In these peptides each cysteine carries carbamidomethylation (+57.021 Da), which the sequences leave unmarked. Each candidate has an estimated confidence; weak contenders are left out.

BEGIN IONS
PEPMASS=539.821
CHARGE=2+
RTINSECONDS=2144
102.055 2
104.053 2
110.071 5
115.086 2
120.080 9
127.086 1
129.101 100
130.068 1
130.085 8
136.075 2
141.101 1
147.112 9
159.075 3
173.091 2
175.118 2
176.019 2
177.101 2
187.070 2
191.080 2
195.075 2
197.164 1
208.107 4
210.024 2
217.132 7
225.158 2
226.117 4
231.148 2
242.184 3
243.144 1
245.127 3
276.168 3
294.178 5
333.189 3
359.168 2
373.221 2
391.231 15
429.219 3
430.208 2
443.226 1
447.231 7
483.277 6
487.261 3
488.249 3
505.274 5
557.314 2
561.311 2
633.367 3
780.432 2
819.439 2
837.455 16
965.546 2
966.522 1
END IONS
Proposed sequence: LKGFKNPFK
Probability correct: 99%
Mods: none
Elemental formula: C53H83N13O11
Share of listed intensity explained: 74%
Cleavages seen: 8 of 8
Protein: Large ribosomal subunit protein uL15 (rplO, P46787)
Location: 67-75
Protein's organism: Streptomyces coelicolor
Neutral mass: 1077.627 Da
Labelled peaks: y1-H2O = 129.101, y7 = 837.455, y3 = 391.231, imm F = 120.080, y1 = 147.112, y1-NH3 = 130.085, internal GFKN = 447.231, y8^2 = 483.277, y4 = 505.274, y2 = 294.178, y5 = 633.367, internal KGF = 333.189, y2-H2O = 276.168, b2 = 242.184, y4-NH3 = 488.249, y4-H2O = 487.261, y6 = 780.432, b2-NH3 = 225.158, y8 = 965.546, internal NPF = 359.168, y3-H2O = 373.221

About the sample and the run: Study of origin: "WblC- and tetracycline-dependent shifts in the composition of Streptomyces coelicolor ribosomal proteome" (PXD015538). Biological source: Streptomyces coelicolor A3(2). Experimental condition: strain: A3(2); material: 70S ribosome fraction; genotype: wild type; treatment: untreated. Protease for the digest: trypsin. Peptides were fragmented with HCD and the spectra were recorded on Q Exactive.